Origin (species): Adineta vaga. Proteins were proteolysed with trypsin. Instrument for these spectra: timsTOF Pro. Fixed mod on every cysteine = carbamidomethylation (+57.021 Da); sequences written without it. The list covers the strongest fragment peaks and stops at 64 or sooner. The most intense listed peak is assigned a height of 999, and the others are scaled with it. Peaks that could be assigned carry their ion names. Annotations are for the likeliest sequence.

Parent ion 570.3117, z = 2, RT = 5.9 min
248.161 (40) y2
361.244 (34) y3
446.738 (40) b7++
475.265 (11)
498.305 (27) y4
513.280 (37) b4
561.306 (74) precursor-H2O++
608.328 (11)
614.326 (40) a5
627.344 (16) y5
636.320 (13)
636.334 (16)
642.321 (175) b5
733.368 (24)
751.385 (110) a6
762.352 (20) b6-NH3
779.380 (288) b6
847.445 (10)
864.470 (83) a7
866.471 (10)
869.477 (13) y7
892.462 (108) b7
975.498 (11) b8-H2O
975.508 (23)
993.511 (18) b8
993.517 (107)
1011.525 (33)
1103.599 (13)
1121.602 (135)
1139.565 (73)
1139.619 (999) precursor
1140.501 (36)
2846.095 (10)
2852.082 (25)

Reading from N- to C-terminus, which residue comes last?
K, that is, lysine.

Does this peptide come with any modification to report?
No modifications to list.

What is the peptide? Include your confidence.
1. NRLEEHITK (0.99)